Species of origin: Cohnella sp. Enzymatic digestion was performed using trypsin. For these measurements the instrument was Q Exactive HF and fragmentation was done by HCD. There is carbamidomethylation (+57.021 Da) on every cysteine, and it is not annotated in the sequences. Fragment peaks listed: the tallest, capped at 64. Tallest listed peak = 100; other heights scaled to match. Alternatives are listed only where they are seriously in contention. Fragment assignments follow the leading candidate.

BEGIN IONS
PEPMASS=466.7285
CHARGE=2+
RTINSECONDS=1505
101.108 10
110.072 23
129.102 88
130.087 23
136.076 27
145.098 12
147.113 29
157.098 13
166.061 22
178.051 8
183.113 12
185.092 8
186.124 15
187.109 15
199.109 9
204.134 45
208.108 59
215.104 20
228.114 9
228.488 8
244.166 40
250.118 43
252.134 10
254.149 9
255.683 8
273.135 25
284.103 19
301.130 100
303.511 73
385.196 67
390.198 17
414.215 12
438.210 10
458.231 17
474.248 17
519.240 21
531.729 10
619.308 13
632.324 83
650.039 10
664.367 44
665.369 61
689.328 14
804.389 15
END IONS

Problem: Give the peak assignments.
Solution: [(147.113, "y1"), (204.134, "y2"), (390.198, "y4"), (519.240, "y5"), (632.324, "y6"), (385.196, "y7++"), (301.130, "b2"), (414.215, "b3"), (129.102, "y1-H2O"), (130.087, "y1-NH3"), (186.124, "y2-H2O"), (187.109, "y2-NH3"), (273.135, "a2"), (101.108, "immonium K"), (110.072, "immonium H"), (136.076, "immonium Y")]

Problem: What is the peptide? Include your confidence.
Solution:
  YHLEGEGK (confident, 99%)